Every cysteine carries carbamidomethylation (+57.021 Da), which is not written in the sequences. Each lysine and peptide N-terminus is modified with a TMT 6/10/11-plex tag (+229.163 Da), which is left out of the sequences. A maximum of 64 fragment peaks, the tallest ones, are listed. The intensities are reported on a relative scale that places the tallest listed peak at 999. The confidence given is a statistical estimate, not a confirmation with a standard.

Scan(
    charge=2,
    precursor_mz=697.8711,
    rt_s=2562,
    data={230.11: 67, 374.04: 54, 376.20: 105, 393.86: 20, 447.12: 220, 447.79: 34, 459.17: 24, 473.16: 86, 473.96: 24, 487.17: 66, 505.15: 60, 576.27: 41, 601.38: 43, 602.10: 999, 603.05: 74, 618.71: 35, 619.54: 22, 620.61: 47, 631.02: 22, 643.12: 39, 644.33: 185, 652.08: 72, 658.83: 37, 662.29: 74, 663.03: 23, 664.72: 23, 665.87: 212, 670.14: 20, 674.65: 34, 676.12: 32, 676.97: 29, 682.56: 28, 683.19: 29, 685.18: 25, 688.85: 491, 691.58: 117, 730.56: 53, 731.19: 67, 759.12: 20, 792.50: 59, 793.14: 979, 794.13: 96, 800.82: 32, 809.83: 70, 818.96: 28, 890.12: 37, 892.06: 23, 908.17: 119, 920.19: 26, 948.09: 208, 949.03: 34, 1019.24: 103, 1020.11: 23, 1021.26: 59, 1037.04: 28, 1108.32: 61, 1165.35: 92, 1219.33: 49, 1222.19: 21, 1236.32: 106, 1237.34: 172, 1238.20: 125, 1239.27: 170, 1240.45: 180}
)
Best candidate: GSLDGCEAK
ID confidence: confident
Mods: only the fixed ones
Calculated monoisotopic mass: 1393.7277 Da
Mass error: -0.0 ppm
Cleavages seen: 7 of 8
Protein's organism: Mus musculus
Peak labels:
m/z 374.04: b2
m/z 376.20: y1
m/z 447.12: y2
m/z 459.17: a3
m/z 487.17: b3
m/z 576.27: y3
m/z 602.10: b4
m/z 603.05: b4 isotope
m/z 688.85: p-H2O++
m/z 793.14: y5
m/z 794.13: y5 isotope
m/z 890.12: y6-H2O
m/z 908.17: y6
m/z 920.19: a7
m/z 948.09: b7
m/z 949.03: b7 isotope
m/z 1019.24: b8
m/z 1020.11: b8 isotope
m/z 1021.26: y7
m/z 1108.32: y8

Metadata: The sample originates from Mus musculus. The digesting enzyme was trypsin. Ions fragmented via CID. The fragment scans are low resolution (about ±0.5 m/z).